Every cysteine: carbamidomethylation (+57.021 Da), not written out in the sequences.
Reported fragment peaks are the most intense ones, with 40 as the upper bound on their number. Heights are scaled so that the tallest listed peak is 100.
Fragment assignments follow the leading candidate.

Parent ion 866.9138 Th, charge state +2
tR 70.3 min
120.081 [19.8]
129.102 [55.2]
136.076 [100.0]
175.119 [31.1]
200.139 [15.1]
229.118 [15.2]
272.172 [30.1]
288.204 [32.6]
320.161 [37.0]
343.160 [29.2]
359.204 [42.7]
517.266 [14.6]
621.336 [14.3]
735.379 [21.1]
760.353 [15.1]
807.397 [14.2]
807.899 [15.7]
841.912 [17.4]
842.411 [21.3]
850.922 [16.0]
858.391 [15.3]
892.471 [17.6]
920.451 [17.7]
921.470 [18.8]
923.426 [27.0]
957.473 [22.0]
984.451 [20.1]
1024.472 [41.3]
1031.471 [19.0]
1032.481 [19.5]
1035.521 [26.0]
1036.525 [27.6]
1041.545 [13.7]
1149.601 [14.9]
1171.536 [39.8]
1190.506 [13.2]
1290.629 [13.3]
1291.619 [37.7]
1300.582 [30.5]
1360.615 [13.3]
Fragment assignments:
120.081,Imm-F
129.102,a2+
136.076,Imm-Y
175.119,y1+
229.118,int DI
288.204,y2+
320.161,b3+
343.160,int NDI
760.353,y6+
858.391,p-NH3++
923.426,y7+
1024.472,y8+
1171.536,y9+
1300.582,y10+
ID: VGYLEFTYQDNDIR (very high)
Modified residues: none | Calculated monoisotopic mass: 1731.8104 Da | Intensity explained: 49% | Cleavages seen: 8 of 13 | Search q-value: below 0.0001 | Protein: Plastid lipid-associated protein/fibrillin conserved domain-containing protein (Esi_0026_0121, D8LJM8) | Taxon: Ectocarpus siliculosus | Neutral mass: 1731.813 Da | Stretches of unproven order: V1-Y3, Q9-D12
Probably mixed in: RAAEYMTHAPLGSLNSVGGVATEINSVNYVSPR (4+, m/z 865.94): y2+ 272.172, y3+ 359.204, y5+ 621.336, y6+ 735.379, b9+ 1031.471, y9+ 1035.521

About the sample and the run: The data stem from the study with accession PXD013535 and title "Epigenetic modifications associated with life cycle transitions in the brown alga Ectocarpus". Organism(s): Ectocarpus siliculosus. Experimental condition: strain: Ec32; material: histones from isolated nuclei; extract: acid-extracted histones, SDS-PAGE gel band, protease digest. The protein sample was treated with trypsin for digestion. Acquisition: HCD on Q Exactive HF-X.